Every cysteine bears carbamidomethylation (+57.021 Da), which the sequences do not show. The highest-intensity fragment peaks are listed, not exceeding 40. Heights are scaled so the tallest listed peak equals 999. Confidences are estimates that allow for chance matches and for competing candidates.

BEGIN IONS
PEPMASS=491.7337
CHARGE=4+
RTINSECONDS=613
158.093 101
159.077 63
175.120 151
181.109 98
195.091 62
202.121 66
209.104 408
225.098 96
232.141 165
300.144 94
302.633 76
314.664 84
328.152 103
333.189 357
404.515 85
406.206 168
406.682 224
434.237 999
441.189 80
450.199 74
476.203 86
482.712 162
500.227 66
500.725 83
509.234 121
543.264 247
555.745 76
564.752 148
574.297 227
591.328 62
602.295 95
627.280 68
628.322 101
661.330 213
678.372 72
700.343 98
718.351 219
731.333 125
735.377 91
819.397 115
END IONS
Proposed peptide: HAHSGHGQSTQTGSR(cit)TTGR
Estimated probability: 90%
Competing matches: none found
Formula: C76H122N32O30
Monoisotopic mass: 1962.9005 Da
Error: +2.7 ppm
Backbone bonds with an ion: 12 of 18
Protein: Filaggrin-2 (FLG2, Q5D862)
Residues: 1780-1798
Species: Homo sapiens
Order not fixed by the main ion series: H1-A2, H3-H6, G7-Q8, G13-S14
Peak assignments: 158.09 = y1-NH3, 159.08 = int(TG), 175.12 = y1, 181.11 = a2, 209.10 = b2, 225.10 = int(HS), 232.14 = y2, 328.15 = b3-H2O, 333.19 = y3, 406.68 = b8++, 434.24 = y4, 441.19 = b9-H2O++, 450.20 = b9++, 500.73 = b10++, 555.75 = b11-H2O++, 564.75 = b11++, 574.30 = y5-NH3, 591.33 = y5, 627.28 = b6, 661.33 = y6-NH3, 718.35 = y7-NH3, 735.38 = y7, 819.40 = y8-NH3

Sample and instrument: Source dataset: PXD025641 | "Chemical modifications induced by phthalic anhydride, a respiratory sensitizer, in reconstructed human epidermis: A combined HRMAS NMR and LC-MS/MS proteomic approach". Species of origin: Homo sapiens. The proteins had been digested by trypsin. The mass spectrometer was Q Exactive HF.